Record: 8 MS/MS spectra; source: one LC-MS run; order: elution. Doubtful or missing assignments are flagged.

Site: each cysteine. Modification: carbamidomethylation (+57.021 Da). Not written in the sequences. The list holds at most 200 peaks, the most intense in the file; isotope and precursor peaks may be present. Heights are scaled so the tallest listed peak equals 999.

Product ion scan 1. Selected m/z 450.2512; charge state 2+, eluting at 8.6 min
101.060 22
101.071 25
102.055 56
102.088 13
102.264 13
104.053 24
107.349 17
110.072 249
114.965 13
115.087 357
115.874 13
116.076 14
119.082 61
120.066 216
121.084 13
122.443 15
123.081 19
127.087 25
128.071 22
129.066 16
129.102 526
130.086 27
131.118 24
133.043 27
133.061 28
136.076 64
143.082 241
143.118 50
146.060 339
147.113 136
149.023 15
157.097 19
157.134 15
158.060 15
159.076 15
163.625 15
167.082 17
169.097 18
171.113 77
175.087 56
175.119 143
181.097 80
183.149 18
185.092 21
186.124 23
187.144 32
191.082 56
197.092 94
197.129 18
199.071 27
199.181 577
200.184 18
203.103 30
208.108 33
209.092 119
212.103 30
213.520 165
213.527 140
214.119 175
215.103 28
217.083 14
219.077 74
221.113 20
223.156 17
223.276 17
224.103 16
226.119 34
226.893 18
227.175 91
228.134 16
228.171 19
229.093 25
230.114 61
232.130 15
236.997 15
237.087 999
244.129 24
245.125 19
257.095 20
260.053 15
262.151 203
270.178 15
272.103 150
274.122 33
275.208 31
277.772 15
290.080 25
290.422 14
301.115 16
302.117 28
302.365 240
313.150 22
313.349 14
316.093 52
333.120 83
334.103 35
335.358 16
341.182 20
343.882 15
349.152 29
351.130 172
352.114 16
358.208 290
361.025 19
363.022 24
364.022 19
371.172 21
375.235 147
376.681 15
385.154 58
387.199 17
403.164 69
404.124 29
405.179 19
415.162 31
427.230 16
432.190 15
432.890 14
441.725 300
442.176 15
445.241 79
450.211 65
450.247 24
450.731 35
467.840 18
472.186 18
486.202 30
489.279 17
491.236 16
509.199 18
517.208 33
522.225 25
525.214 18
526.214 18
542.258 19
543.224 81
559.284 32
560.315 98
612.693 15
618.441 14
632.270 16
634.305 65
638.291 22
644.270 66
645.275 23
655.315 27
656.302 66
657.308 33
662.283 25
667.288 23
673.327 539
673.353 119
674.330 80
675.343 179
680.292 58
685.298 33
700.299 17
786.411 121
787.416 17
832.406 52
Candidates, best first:
1) LINNSPNK	0.95
Monoisotopic mass: 898.4872 Da | Mass error: +0.7 ppm | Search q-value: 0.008
Peak annotations: y1 (147.113) | y3 (358.208) | y4 (445.241) | y5 (559.284) | y6 (673.327) | y7 (786.411) | b2 (227.175) | y1-18 (129.102) | y1-17 (130.086) | y2-17 (244.129) | y3-17 (341.182) | y4-18 (427.230) | y4-18^2 (214.119) | y5-17 (542.258) | y6-18 (655.315) | y6-17 (656.302) | a2 (199.181) | a2 isotope (200.184) | y6-17 isotope (657.308) | y6 isotope (674.330) | y7 isotope (787.416)

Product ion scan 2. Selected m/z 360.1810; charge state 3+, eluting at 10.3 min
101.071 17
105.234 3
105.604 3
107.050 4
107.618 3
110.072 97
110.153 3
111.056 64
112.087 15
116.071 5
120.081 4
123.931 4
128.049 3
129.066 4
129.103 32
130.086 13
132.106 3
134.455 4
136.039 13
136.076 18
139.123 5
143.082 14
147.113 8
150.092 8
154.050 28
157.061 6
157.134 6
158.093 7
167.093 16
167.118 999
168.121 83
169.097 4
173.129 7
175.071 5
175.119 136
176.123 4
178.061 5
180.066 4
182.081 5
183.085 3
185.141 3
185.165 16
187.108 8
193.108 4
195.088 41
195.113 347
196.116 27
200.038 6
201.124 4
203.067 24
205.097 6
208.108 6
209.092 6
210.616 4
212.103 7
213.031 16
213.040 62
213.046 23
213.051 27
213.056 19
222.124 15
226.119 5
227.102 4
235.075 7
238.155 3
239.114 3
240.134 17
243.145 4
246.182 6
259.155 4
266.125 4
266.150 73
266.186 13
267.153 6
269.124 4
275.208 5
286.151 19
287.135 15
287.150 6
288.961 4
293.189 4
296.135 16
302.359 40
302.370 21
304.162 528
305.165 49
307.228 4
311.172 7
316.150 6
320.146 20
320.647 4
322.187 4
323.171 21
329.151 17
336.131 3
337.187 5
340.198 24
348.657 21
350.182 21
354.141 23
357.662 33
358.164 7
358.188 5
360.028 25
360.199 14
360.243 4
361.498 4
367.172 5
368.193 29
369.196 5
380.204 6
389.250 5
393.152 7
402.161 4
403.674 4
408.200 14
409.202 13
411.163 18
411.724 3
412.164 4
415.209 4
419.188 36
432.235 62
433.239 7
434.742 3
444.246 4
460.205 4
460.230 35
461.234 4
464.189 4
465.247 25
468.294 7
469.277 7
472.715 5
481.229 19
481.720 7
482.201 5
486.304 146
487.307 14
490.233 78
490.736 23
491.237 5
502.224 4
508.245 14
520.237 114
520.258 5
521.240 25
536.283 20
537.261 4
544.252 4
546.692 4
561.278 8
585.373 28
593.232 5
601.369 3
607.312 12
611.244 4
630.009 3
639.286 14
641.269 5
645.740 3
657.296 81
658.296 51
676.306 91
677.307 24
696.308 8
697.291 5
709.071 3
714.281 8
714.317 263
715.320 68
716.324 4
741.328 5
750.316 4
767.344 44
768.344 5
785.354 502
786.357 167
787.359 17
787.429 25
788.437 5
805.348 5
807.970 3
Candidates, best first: no peptide assigned

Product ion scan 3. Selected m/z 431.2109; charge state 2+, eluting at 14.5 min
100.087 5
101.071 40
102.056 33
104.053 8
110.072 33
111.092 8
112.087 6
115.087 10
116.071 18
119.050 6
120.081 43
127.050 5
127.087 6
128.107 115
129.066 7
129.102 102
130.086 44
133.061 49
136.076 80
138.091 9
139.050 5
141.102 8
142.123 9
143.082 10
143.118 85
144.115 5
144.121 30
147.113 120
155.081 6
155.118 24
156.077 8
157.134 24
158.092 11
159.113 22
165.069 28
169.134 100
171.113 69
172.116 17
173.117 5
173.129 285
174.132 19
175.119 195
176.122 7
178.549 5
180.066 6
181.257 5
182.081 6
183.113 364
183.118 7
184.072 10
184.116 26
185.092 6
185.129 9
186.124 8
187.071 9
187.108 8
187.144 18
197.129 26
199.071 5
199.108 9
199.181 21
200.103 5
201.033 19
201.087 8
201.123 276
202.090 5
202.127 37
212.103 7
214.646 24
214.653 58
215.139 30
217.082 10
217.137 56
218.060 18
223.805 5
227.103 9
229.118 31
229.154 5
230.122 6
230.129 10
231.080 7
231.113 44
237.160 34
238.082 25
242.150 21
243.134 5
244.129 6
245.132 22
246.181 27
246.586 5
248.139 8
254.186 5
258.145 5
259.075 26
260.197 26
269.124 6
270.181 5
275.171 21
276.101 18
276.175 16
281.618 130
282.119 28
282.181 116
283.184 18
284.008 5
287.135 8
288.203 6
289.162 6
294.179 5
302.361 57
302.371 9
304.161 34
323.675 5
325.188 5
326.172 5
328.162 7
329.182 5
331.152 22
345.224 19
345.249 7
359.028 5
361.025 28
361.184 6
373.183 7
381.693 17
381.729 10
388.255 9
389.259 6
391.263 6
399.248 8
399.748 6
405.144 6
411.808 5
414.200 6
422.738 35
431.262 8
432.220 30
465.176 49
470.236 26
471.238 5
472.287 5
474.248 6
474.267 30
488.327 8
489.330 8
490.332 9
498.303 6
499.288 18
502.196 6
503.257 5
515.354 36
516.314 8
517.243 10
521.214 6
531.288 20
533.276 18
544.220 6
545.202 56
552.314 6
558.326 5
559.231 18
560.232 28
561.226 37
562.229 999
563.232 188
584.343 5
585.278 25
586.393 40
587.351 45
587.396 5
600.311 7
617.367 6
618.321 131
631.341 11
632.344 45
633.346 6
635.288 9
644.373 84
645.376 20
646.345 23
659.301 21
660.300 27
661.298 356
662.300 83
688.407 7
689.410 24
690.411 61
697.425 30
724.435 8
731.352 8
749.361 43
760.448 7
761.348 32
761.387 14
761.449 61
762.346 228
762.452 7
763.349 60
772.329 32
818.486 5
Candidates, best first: not identified

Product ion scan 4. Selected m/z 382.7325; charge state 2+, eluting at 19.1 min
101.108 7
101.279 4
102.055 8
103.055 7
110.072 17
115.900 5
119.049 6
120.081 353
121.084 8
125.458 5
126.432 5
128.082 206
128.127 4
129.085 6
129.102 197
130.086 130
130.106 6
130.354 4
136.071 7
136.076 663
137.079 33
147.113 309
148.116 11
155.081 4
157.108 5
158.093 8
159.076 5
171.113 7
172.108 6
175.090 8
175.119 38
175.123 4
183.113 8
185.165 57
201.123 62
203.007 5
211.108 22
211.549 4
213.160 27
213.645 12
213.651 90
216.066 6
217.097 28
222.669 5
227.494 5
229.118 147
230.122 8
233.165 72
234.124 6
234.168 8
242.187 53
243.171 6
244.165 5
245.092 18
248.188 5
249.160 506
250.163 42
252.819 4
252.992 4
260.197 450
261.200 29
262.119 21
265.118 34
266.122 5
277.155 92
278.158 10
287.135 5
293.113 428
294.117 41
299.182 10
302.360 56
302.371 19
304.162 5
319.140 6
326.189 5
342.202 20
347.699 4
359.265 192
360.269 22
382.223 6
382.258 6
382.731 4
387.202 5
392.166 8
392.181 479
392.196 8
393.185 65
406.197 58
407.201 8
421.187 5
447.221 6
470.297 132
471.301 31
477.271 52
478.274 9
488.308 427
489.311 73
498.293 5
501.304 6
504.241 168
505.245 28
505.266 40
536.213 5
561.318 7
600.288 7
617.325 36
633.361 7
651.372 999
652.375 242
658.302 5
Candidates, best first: not identified

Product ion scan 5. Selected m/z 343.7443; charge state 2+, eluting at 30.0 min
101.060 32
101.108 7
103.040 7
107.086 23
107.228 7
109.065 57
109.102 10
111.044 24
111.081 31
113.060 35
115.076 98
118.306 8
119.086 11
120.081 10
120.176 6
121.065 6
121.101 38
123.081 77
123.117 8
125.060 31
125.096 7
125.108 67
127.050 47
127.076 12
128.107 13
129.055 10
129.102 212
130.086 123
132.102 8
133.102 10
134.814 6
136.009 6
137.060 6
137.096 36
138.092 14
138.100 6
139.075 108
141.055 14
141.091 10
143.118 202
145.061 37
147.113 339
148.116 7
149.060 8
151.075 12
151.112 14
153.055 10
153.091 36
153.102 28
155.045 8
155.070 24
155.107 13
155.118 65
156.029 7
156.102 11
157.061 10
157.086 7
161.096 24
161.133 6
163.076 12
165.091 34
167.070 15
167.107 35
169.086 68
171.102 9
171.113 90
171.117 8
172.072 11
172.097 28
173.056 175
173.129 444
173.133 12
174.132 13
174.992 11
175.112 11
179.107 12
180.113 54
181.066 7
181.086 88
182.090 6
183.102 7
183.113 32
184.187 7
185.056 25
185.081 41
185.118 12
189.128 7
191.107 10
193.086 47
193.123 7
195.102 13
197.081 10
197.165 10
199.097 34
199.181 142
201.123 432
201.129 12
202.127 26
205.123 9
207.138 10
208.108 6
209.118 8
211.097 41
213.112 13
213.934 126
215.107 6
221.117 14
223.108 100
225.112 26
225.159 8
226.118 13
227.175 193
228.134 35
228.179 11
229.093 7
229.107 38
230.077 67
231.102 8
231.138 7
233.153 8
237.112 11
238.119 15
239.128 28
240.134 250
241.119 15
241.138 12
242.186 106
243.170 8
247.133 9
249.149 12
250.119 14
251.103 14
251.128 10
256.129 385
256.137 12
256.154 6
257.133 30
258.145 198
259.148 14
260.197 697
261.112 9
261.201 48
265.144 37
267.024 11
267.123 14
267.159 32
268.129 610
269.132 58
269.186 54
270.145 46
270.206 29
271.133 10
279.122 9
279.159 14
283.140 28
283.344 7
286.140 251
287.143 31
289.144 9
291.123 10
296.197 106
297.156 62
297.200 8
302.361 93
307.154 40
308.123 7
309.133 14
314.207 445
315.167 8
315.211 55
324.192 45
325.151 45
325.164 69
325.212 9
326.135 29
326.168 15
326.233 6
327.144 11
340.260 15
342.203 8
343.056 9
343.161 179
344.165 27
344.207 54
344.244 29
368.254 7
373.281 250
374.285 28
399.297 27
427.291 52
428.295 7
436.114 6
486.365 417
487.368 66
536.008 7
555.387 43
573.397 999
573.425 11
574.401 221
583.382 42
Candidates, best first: no reliable match

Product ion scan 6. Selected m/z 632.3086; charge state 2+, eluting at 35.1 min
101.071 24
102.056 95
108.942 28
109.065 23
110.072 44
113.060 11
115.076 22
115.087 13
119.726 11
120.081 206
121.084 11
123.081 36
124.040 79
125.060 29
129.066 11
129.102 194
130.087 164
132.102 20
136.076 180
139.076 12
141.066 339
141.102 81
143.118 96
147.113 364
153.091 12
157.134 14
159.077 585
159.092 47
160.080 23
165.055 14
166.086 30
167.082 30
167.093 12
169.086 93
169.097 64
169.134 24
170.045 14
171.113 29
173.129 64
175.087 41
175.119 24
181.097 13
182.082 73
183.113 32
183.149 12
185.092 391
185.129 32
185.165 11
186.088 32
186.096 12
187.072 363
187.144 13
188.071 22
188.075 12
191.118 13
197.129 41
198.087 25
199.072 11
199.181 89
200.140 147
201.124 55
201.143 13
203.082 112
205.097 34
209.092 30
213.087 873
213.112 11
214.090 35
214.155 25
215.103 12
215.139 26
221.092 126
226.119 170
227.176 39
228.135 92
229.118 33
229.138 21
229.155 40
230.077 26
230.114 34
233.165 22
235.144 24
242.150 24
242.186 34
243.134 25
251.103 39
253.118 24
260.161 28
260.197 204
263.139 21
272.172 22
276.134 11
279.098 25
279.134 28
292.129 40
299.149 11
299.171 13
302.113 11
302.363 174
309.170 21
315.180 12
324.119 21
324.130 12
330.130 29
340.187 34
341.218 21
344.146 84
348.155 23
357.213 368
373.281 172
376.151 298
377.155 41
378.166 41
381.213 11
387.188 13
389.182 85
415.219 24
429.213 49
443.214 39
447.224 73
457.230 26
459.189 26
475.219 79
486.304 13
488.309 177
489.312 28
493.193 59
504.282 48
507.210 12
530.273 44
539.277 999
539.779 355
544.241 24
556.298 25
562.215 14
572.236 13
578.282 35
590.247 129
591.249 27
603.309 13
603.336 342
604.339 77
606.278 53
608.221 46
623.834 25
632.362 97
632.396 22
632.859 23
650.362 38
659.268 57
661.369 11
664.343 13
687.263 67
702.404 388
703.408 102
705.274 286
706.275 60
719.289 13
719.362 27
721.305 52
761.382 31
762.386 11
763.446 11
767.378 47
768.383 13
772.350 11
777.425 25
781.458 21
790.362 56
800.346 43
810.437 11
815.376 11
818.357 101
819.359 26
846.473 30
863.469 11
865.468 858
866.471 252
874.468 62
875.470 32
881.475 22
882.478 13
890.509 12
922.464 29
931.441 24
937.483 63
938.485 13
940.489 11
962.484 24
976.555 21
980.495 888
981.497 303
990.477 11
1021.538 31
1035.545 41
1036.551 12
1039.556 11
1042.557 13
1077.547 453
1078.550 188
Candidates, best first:
1) GEPDYVDDILK	0.99
Monoisotopic mass: 1262.6030 Da | Mass error: -0.3 ppm | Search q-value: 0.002
Peak annotations: y1 (147.113) | y2 (260.197) | y3 (373.281) | y4 (488.309) | y5 (603.336) | y6 (702.404) | y7 (865.468) | y8 (980.495) | y9 (1077.547) | y9^2 (539.277) | b2 (187.072) | b5 (562.215) | y1-18 (129.102) | y1-17 (130.087) | y2-18 (242.186) | y8-18 (962.484) | y9-18^2 (530.273) | a2 (159.077) | int. PD-28 (185.092) | int. IL-28 (199.181) | int. DI-28 (201.124) | int. PD (213.087) | int. VD (215.103) | int. IL (227.176) | int. DI (229.118) | int. YV-28 (235.144) | int. DY-28 (251.103) | int. YV (263.139) | int. DY (279.098) | int. VDD (330.130) | int. DDI (344.146) | int. PDY (376.151) | int. DYV (378.166) | int. VDDI (443.214) | int. DDIL (457.230) | int. PDYV (475.219) | int. DYVD (493.193) | int. PDYVD (590.247) | int. PDYVDD (705.274) | imm. E (102.056) | imm. Y (136.076) | a2 isotope (160.080) | b2 isotope (188.075) | int. PD isotope (214.090) | int. PDY isotope (377.155) | y4 isotope (489.312) | y9^2 isotope (539.779) | int. PDYVD isotope (591.249) | y5 isotope (604.339) | y6 isotope (703.408) | int. PDYVDD isotope (706.275) | y7 isotope (866.471) | y8 isotope (981.497) | y9 isotope (1078.550)

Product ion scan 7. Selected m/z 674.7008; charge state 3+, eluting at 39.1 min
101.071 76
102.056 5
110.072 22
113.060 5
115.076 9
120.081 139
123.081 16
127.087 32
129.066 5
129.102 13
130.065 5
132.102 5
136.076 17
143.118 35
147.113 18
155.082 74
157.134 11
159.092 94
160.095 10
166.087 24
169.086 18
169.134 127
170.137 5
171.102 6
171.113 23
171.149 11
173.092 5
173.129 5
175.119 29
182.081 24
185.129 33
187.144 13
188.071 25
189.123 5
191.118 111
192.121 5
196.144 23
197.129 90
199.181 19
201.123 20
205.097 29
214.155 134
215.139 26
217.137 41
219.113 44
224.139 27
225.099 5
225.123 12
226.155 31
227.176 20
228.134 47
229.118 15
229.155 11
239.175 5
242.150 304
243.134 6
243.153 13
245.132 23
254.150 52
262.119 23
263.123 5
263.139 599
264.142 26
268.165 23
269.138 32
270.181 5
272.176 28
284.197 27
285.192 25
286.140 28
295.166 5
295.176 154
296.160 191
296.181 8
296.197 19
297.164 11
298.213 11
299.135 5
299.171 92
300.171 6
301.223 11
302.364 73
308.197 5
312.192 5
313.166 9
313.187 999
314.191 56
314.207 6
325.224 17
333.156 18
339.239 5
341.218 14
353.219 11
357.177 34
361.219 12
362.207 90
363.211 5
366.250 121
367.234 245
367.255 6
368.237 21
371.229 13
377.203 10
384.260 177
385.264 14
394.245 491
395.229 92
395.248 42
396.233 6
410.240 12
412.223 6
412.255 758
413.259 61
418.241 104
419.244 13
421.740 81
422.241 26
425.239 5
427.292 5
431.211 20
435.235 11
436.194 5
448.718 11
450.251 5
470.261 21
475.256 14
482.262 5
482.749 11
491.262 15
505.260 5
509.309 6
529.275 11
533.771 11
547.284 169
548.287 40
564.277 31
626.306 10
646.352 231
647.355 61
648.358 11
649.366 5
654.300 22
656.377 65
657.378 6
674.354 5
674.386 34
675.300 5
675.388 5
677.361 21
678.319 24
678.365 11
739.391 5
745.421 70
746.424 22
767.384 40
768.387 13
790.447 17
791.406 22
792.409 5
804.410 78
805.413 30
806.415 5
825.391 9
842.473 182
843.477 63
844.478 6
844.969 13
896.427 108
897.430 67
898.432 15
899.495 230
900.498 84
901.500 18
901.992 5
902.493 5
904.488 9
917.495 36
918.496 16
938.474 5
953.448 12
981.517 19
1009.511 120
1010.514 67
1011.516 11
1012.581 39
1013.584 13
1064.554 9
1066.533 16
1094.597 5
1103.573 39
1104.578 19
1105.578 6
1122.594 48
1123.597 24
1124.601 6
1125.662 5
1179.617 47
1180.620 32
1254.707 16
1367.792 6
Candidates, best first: no confident match

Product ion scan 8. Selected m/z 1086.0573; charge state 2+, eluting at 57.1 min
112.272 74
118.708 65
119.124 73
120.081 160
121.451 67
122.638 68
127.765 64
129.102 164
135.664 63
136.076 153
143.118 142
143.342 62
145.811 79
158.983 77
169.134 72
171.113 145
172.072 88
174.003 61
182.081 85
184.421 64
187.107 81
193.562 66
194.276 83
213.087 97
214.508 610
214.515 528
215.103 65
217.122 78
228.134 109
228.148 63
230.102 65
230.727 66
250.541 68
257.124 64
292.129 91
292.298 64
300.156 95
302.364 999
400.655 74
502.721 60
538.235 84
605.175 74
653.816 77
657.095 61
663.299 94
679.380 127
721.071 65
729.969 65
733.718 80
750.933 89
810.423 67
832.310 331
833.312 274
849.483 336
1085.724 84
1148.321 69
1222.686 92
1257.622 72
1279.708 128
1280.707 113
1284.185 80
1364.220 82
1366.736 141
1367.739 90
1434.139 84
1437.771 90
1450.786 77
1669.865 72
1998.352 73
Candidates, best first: unassigned

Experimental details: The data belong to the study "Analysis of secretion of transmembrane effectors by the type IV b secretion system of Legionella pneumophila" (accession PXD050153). The sample derives from Legionella pneumophila. Enzymatic digestion was performed using trypsin. Spectra from Q Exactive, fragmentation method HCD.